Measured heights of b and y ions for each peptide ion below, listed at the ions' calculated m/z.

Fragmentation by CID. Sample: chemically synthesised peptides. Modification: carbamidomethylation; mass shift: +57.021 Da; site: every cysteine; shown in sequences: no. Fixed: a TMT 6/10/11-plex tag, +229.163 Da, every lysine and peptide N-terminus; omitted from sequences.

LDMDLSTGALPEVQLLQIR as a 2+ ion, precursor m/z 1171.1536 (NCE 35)
1095.652 [100] (y9)
704.349 [77] (b4)
1246.655 [66] (b10)
1637.958 [45] (y15)
1133.571 [42] (b9)
1524.874 [30] (y14)
1336.795 [29] (y12)
1208.736 [26] (y10)
458.281 [25] (b2)
869.557 [23] (y7)
1437.842 [22] (y13)
817.433 [21] (b5)
1062.534 [17] (b8)
904.465 [16] (b6)
1884.026 [15] (y17)
1279.773 [11] (y11)
1005.512 [9] (b7)
770.488 [8] (y6)
1472.750 [8] (b12)
1752.985 [8] (y16)
1999.053 [7] (y18)
589.322 [6] (b3)
1571.819 [5] (b13)
642.430 [4] (y5)
529.346 [3] (y4)
998.599 [3] (y8)
1699.877 [3] (b14)
343.254 [2] (b1)
1812.961 [2] (b15)
1926.046 [2] (b16)
416.262 [1] (y3)
876.996 [1] (y16(2+))
1000.030 [1] (y18(2+))
1343.708 [1] (b11)

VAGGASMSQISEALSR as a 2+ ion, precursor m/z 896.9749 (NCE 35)
1464.711 [100] (y15)
1393.674 [55] (y14)
1208.594 [38] (y11)
329.239 [35] (b1)
1018.519 [33] (b9)
990.521 [32] (y9)
446.272 [31] (y4)
672.388 [31] (b6)
1131.603 [31] (b10)
585.356 [29] (b5)
803.428 [29] (b7)
400.276 [28] (b2)
1347.678 [26] (b12)
514.319 [24] (b4)
662.347 [21] (y6)
775.431 [21] (y7)
1336.653 [21] (y13)
1121.562 [19] (y10)
1418.715 [14] (b13)
457.297 [13] (b3)
1279.631 [13] (y12)
1218.635 [12] (b11)
1618.831 [10] (b15)
732.859 [6] (y15(2+))
1531.799 [6] (b14)
575.315 [4] (y5)
903.489 [4] (y8)
375.235 [3] (y3)
262.151 [1] (y2)

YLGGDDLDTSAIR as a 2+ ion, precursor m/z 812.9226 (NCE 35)
547.320 [100] (y5)
1078.525 [85] (b8)
850.414 [52] (b6)
775.431 [51] (y7)
735.387 [46] (b5)
890.458 [36] (y8)
1119.528 [29] (y11)
393.234 [25] (b1)
506.318 [19] (b2)
1232.612 [19] (y12)
1450.726 [10] (b12)
1337.642 [9] (b11)
1062.506 [8] (y10)
563.339 [7] (b3)
662.347 [7] (y6)
963.498 [7] (b7)
620.361 [6] (b4)
503.246 [5] (y9(2+))
359.240 [4] (y3)
388.219 [4] (y7(2+))
1266.605 [4] (b10)
1005.485 [3] (y9)
616.810 [2] (y12(2+))
1179.573 [2] (b9)
331.677 [1] (y6(2+))
446.272 [1] (y4)
531.757 [1] (y10(2+))

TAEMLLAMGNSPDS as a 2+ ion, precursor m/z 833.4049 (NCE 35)
959.543 [100] (b7)
1090.584 [90] (b8)
707.266 [67] (y7)
888.506 [62] (b6)
576.226 [52] (y6)
778.304 [48] (y8)
1348.680 [48] (b11)
775.422 [33] (b5)
318.130 [29] (y3)
1335.592 [24] (y13)
1261.648 [19] (b10)
405.162 [14] (y4)
662.338 [14] (b4)
891.388 [14] (y9)
1147.605 [10] (b9)
531.298 [5] (b3)
1004.472 [5] (y10)
1135.512 [5] (y11)

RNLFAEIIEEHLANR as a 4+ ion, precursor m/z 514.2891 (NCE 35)
658.382 [100] (b9(2+))
722.904 [78] (b10(2+))
527.958 [62] (b11(3+))
473.283 [52] (y4)
360.199 [40] (y3)
537.319 [39] (b7(2+))
593.861 [31] (b8(2+))
480.777 [20] (b6(2+))
370.196 [19] (y6(2+))
305.675 [18] (y5(2+))
565.652 [17] (b12(3+))
610.342 [14] (y5)
481.253 [10] (y12(3+))
791.433 [8] (b11(2+))
518.947 [5] (y13(3+))
739.385 [5] (y6)
289.162 [4] (y2)
491.259 [4] (y8(2+))
556.962 [4] (y14(3+))
589.331 [4] (b13(3+))
627.346 [4] (b14(3+))
647.841 [4] (y11(2+))
175.119 [3] (y1)
416.256 [3] (b5(2+))
500.314 [3] (b2)
547.801 [3] (y9(2+))
612.323 [3] (y10(2+))
868.427 [3] (y7)
250.661 [2] (b2(2+))
380.737 [2] (b4(2+))
434.717 [2] (y7(2+))
721.375 [2] (y12(2+))
777.917 [2] (y13(2+))
960.546 [2] (b6)
1073.630 [2] (b7)
237.145 [1] (y4(2+))
307.203 [1] (b3(2+))

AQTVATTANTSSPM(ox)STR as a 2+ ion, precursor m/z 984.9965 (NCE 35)
629.382 [100] (b4)
700.419 [83] (b5)
1340.611 [64] (y13)
530.314 [57] (b3)
801.467 [51] (b6)
429.266 [43] (b2)
1269.574 [40] (y12)
1087.594 [36] (b9)
1362.706 [34] (b12)
882.399 [32] (y8)
902.514 [30] (b7)
1067.479 [28] (y10)
1188.642 [28] (b10)
1168.526 [26] (y11)
1275.674 [21] (b11)
607.287 [17] (y5)
1439.679 [17] (y14)
1540.727 [17] (y15)
301.207 [15] (b1)
781.351 [15] (y7)
694.319 [13] (y6)
996.441 [13] (y9)
1668.786 [13] (y16)
973.552 [6] (b8)
363.199 [4] (y3)
1606.794 [4] (b14)
1794.874 [4] (b16)
834.896 [2] (y16(2+))
1459.759 [2] (b13)

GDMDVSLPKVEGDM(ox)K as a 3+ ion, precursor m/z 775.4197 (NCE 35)
901.474 [100] (b13(2+))
648.286 [48] (b4)
838.987 [37] (y11(2+))
815.450 [31] (b11(2+))
689.394 [29] (y8(2+))
701.394 [22] (b9(2+))
523.311 [20] (y2)
750.928 [16] (b10(2+))
962.020 [15] (y13(2+))
402.219 [14] (b2)
947.471 [13] (b7)
747.354 [12] (b5)
695.360 [10] (y4)
745.936 [9] (y9(2+))
834.386 [8] (b6)
376.276 [6] (y1)
1044.523 [5] (b8)
789.452 [4] (y10(2+))
824.402 [4] (y5)
843.960 [4] (b12(2+))
974.992 [4] (b14(2+))
896.500 [3] (y12(2+))
923.471 [3] (y6)
1377.781 [3] (y8)
533.259 [2] (b3)
1401.781 [2] (b9)
287.192 [1] (b1)